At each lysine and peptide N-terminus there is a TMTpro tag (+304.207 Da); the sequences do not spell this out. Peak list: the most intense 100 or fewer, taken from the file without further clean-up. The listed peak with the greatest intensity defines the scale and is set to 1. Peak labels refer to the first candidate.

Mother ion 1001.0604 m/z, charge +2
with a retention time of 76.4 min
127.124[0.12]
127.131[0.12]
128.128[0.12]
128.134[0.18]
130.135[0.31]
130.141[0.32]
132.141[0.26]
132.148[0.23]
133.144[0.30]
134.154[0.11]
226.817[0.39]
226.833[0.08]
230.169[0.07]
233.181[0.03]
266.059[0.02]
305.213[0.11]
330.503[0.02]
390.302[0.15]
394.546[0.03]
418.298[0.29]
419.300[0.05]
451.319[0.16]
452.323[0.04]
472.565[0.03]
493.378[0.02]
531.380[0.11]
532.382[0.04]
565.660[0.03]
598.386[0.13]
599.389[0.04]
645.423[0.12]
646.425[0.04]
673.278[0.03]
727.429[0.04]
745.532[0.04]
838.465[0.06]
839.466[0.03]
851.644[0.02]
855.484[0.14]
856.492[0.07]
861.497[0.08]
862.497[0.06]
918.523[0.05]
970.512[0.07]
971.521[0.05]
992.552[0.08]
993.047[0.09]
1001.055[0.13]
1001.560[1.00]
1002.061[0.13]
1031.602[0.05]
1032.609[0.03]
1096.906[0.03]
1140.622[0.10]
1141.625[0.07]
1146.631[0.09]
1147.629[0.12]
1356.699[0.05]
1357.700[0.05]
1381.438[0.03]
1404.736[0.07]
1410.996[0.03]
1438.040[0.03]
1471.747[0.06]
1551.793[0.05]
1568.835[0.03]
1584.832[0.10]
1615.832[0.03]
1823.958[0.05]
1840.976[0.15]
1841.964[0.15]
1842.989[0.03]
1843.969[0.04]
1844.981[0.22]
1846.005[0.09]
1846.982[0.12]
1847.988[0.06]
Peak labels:
y1	451.319
y2	598.386
y3	727.429
y4	855.484
y5	970.512
y7	1140.622
y9	1356.699
b1	418.298
b2	531.380
b3	645.423
b5	861.497
b6	918.523
b7	1031.602
b8	1146.631
y4-17	838.465
a1	390.302
prec-17^2+	992.552
prec^2+	1001.055
tag ion	305.213
reporter	127.124
reporter	127.131
reporter	128.128
reporter	128.134
reporter	130.135
reporter	130.141
reporter	132.141
reporter	132.148
reporter	133.144
reporter	134.154
b1 isotope	419.300
y1 isotope	452.323
b2 isotope	532.382
y2 isotope	599.389
b3 isotope	646.425
y4-17 isotope	839.466
y4 isotope	856.492
b5 isotope	862.497
y5 isotope	971.521
prec-17^2+ isotope	993.047
b7 isotope	1032.609
y7 isotope	1141.625
b8 isotope	1147.629
y9 isotope	1357.700
Match: ILNSEGLDQEFK
Est. probability: 99%
Runners-up: none in contention
Modifications: only the fixed ones
Elemental formula: C77[13C]14H147N17[15N]4O28
Calculated mass: 2000.1076 Da
Precursor mass error: -0.7 ppm
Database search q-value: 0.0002
Species: Bdellovibrio bacteriovorus
Observed mass: 2000.106 Da
Order taken from the database: S4-E5

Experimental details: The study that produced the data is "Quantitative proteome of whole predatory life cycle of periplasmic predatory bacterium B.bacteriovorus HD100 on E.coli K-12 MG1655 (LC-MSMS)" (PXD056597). Organism of origin: Bdellovibrio bacteriovorus HD100. The sample: strain: HD100 and K-12 MG1655; material: cell pellet; genotype: wild type; medium: Ca/HEPES buffer. Digestion enzyme: trypsin. These spectra were measured on Orbitrap Fusion Lumos.